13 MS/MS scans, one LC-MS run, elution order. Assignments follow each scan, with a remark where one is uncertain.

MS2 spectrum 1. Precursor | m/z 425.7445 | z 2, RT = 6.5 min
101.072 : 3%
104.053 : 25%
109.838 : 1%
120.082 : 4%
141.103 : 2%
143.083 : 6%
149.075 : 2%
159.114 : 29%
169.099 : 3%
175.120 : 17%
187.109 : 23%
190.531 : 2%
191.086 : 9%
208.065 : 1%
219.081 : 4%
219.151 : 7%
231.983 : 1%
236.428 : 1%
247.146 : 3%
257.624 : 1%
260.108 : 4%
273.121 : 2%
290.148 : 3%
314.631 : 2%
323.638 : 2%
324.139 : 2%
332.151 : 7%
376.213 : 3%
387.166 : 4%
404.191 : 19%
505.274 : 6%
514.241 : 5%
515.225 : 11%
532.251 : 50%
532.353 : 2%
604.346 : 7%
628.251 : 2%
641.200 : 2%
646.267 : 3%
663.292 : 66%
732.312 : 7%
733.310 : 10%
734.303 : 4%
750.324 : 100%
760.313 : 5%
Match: VFVSKDR
Confidence: 90%
Mods: none
Theoretical neutral mass: 849.4709 Da
Cleavages seen: 5 of 6
Protein: Recombination-associated protein RdgC (C3Y92_15500, A0A4P6HRP3)
Observed mass: 849.474 Da
Marked peaks: imm(F) (120.082), y1 (175.120), a2 (219.151), b2 (247.146), y2-NH3 (273.121), y2 (290.148), y6^2 (376.213), y4 (505.274), y5 (604.346)
Apparently also in the isolation window: VSMQNDR [z=2] - b2 (187.109), y3 (404.191), y4 (532.251), y5 (663.292), y6 (750.324)

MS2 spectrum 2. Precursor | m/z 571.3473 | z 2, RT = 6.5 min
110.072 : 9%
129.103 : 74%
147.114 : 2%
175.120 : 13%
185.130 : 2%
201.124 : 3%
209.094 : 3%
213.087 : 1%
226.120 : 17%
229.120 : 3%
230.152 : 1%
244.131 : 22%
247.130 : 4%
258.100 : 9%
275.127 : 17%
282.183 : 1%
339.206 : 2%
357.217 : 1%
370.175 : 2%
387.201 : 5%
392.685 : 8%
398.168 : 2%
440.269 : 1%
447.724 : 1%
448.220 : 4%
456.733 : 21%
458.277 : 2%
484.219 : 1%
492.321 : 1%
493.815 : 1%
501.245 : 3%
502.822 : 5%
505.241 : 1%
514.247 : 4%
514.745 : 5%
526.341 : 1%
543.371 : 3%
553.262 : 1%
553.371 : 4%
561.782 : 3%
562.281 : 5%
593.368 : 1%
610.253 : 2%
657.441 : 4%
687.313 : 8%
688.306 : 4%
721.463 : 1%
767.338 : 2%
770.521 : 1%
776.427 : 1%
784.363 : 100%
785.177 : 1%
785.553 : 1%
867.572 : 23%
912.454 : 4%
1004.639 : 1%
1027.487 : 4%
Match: HHPLPALTKK
Confidence: 75%
Observed mass: 1140.680 Da
Marked peaks: imm(H) (110.072), y1-H2O (129.103), y1 (147.114), a2 (247.130), b2 (275.127), y9-H2O^2 (493.815), y9^2 (502.822), y6 (657.441), y7 (770.521), y8 (867.572), y9 (1004.639)
Apparently also in the isolation window: IDKPDANPDR [z=2] - y1 (175.120), b2 (229.120), b3 (357.217), y3 (387.201), y4 (501.245), y6 (687.313), y7 (784.363), y9 (1027.487)

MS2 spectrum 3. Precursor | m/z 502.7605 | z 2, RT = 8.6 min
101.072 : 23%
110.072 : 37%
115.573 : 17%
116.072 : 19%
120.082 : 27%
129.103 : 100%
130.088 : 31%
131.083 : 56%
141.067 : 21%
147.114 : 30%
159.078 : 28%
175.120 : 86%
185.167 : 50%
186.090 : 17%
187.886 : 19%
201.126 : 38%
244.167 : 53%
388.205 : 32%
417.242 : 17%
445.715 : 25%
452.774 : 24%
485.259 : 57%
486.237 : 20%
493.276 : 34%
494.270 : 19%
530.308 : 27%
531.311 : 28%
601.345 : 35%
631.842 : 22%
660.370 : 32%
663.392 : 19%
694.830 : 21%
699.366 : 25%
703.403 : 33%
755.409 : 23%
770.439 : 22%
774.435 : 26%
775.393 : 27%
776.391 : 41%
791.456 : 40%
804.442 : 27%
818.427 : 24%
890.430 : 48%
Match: not identified
Observed mass: 1003.506 Da

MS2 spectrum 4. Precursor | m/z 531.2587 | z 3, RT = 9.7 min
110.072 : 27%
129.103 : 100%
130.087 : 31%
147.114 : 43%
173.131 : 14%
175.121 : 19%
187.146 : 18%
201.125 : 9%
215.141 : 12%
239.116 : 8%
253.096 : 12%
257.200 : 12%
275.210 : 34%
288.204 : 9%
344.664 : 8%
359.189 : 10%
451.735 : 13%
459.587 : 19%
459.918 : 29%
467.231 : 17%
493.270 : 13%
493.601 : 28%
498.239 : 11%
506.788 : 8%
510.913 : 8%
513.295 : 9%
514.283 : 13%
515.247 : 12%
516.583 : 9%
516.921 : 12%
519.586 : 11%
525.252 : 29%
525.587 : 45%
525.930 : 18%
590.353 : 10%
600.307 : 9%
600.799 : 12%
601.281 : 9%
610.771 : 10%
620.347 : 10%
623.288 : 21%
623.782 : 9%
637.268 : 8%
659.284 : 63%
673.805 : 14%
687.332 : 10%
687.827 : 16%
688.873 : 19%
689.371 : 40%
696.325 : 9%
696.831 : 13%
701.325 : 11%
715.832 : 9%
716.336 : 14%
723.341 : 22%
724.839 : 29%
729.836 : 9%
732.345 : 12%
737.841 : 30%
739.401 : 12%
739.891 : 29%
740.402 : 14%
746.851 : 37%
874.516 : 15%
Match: not identified
Observed mass: 1590.754 Da

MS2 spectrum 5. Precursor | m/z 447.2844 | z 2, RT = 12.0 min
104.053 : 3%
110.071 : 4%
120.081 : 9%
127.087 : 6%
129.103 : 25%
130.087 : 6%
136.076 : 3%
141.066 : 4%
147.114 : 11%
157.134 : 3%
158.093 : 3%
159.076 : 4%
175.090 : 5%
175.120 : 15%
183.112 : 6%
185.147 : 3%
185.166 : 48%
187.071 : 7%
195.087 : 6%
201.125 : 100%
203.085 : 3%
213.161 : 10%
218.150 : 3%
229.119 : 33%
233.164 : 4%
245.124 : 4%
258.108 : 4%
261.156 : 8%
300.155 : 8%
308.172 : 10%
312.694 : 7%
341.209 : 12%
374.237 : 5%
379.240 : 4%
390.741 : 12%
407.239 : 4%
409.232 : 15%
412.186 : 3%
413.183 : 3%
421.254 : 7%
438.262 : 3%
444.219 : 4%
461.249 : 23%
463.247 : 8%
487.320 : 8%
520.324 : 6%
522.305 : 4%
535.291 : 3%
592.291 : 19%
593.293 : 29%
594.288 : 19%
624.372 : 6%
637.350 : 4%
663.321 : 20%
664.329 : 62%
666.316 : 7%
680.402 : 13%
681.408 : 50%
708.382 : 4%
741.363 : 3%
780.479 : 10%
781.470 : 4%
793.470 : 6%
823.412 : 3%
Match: LVGHLLNK
Confidence: 98%
Mods: none
Theoretical neutral mass: 892.5494 Da
Cleavages seen: 7 of 7
Protein: B12-binding domain-containing radical SAM protein (C3Y92_03580, A0A4P6HGX7)
Observed mass: 892.554 Da
Marked peaks: imm(H) (110.071), y1-H2O (129.103), y1-NH3 (130.087), y1 (147.114), a2 (185.166), b2 (213.161), y2 (261.156), int(GHL) (308.172), y5^2 (312.694), y6^2 (341.209), y3 (374.237), y7^2 (390.741), b4 (407.239), int(GHLL) (421.254), y4 (487.320), b5 (520.324), y5 (624.372), y6 (681.408), y7 (780.479)
Apparently also in the isolation window: DLAMSQAR [z=2] - y1 (175.120), b2 (229.119), b3 (300.155), y4 (461.249), y5 (592.291), y6 (663.321)

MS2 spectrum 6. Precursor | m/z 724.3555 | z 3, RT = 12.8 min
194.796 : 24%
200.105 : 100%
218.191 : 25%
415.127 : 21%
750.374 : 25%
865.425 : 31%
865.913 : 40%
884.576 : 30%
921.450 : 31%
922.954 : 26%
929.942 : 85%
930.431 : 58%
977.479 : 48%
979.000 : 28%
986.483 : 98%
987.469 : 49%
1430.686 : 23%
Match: no reliable match
Observed mass: 2170.045 Da

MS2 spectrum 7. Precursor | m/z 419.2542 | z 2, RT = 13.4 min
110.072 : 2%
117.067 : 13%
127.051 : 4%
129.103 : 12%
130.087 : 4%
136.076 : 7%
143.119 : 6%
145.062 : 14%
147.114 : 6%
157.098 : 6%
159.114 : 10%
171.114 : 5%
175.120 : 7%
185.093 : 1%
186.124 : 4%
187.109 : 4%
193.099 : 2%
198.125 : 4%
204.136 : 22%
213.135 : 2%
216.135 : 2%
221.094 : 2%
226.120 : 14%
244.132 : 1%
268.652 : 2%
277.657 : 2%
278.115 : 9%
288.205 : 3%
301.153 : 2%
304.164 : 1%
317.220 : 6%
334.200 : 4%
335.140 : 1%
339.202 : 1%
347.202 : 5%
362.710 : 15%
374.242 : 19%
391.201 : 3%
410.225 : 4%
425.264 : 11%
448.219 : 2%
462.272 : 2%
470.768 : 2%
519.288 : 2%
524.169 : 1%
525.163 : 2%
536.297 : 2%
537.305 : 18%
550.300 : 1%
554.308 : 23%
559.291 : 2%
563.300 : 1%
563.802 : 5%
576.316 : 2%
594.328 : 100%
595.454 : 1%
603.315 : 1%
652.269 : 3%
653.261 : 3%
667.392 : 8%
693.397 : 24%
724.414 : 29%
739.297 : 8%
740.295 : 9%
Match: LGIEHLR
Confidence: 95%
Mods: none
Theoretical neutral mass: 836.4868 Da
Cleavages seen: 6 of 6
Protein: ABC transporter ATP-binding protein (C3Y92_12455, A0A4P6HLH2)
Observed mass: 836.494 Da
Marked peaks: imm(H) (110.072), a2 (143.119), b2 (171.114), y1 (175.120), y4-H2O^2 (268.652), y4^2 (277.657), y2 (288.205), y5^2 (334.200), y6^2 (362.710), y3 (425.264), y4-H2O (536.297), b5 (550.300), y4 (554.308), y5 (667.392), y6 (724.414)
Apparently also in the isolation window: GSVGYGLGK [z=2] - b2 (145.062), y1 (147.114), y2 (204.136), b3 (244.132), b4 (301.153), y3 (317.220), y4 (374.242), y5 (537.305), y6 (594.328), y7 (693.397)

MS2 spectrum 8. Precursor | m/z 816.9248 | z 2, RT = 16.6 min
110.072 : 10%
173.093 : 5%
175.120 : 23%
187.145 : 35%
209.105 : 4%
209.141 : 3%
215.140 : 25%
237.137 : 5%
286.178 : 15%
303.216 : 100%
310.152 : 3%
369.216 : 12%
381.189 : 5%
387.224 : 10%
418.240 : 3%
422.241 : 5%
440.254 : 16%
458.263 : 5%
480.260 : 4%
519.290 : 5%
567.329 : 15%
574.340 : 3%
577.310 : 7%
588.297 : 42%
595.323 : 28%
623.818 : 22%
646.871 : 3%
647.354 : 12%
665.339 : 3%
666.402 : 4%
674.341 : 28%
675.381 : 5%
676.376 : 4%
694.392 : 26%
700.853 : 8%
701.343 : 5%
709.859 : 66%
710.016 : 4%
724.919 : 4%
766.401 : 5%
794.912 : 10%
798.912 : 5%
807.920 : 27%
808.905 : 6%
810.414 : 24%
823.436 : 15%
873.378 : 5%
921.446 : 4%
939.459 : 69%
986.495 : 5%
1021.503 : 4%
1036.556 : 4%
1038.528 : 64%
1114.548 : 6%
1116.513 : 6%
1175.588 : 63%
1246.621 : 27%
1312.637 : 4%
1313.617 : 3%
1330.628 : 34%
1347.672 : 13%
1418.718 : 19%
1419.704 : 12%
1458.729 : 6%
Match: unknown
Observed mass: 1631.835 Da

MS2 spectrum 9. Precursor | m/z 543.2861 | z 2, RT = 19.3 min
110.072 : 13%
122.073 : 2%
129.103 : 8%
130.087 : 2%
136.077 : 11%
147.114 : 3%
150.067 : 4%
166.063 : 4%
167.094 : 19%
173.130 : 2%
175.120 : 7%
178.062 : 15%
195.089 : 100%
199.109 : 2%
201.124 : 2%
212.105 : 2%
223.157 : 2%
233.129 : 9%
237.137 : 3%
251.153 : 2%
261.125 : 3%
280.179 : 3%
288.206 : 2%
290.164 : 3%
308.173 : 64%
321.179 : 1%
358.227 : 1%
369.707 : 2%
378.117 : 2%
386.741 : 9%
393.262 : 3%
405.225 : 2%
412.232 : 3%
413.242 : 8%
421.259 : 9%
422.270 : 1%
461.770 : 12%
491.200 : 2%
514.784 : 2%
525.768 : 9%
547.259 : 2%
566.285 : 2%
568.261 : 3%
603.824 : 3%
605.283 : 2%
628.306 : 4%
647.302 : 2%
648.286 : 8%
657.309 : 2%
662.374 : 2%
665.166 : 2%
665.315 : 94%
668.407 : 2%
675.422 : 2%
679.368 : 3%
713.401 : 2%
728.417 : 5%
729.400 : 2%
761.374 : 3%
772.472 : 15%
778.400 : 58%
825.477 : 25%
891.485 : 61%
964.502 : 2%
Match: unknown
Observed mass: 1084.558 Da

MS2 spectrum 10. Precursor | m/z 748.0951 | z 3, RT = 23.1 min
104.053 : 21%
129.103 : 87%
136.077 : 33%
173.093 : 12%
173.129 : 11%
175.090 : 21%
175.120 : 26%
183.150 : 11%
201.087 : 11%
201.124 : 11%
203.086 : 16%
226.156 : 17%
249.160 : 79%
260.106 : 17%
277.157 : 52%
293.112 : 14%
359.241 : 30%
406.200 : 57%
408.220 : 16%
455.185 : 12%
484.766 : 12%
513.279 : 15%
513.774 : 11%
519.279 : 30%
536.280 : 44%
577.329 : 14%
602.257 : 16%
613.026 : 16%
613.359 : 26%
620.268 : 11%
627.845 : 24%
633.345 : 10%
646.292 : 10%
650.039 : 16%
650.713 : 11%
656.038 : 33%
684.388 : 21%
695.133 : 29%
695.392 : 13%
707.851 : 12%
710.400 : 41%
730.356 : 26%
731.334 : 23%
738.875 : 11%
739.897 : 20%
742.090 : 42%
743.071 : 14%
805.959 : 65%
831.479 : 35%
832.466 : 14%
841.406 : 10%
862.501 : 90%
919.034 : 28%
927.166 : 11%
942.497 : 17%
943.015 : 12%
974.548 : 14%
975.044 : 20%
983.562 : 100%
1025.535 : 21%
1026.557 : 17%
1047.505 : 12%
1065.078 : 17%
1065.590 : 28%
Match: not identified
Observed mass: 2241.263 Da

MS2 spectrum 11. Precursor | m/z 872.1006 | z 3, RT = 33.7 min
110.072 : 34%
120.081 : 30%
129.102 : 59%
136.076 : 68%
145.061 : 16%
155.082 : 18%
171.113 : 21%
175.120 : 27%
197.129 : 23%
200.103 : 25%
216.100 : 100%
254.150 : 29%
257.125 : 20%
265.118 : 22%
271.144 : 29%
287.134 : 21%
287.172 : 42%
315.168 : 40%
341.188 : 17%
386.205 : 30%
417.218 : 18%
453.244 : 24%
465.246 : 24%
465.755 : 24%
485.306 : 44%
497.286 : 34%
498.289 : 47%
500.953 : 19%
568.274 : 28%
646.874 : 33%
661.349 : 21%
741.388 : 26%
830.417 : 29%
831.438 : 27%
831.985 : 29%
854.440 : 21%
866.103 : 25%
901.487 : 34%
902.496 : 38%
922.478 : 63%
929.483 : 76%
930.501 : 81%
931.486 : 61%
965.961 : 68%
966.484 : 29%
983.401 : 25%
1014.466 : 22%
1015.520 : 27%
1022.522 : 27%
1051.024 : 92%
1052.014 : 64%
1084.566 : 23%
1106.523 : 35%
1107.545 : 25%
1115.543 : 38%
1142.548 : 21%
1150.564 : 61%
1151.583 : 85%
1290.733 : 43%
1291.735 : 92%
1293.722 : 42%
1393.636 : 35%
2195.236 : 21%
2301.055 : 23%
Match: unidentified
Observed mass: 2613.280 Da

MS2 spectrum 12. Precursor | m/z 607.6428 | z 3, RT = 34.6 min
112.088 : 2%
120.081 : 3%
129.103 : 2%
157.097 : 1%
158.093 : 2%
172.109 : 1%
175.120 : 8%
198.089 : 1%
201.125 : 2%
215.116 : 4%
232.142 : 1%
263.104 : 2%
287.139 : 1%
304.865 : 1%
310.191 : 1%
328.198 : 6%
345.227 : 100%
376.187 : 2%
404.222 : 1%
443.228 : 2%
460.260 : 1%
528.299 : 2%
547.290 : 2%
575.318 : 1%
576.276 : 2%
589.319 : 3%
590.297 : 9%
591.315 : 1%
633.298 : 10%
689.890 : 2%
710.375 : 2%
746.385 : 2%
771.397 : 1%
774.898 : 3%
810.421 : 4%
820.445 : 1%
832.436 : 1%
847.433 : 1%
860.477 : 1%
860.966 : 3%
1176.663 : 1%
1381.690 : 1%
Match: GTGAPMLGFAATLGGDTAGR
Confidence: 90%
Mods: none
Theoretical neutral mass: 1819.8887 Da
Cleavages seen: 7 of 19
Protein: Uncharacterized protein (C3Y92_14325, A0A4P6HNU4)
Observed mass: 1819.907 Da
Marked peaks: imm(R-NH3) (112.088), imm(F) (120.081), y1-NH3 (158.093), y1 (175.120), b3-H2O (198.089), y2-NH3 (215.116), y2 (232.142), b4 (287.139), y6 (576.276), y7 (633.298), y8 (746.385), y9 (847.433)

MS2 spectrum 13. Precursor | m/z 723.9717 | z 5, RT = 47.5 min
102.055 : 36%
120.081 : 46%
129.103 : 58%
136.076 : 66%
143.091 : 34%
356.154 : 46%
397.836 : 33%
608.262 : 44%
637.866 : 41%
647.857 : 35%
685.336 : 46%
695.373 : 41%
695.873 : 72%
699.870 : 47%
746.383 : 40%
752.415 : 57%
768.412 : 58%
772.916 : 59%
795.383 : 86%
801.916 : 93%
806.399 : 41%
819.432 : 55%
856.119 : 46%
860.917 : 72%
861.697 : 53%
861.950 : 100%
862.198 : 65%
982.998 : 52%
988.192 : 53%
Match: not identified
Observed mass: 3614.822 Da

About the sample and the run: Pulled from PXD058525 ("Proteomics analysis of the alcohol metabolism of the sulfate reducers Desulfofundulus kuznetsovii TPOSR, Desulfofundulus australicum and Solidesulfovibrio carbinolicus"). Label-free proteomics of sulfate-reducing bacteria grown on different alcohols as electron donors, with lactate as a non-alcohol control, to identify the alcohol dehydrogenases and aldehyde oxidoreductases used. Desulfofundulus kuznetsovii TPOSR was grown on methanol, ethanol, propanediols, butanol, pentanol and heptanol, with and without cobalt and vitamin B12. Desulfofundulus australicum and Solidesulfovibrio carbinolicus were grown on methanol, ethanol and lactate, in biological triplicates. The sample: material: cells; genotype: wild type; treatment: electron donor: ethanol; dose: 20 mM; medium: sulfate basal medium with cobalt and vitamin B12; time: mid-exponential phase. The proteins underwent trypsin digestion. MS/MS on Orbitrap Exploris 480, fragmentation by HCD.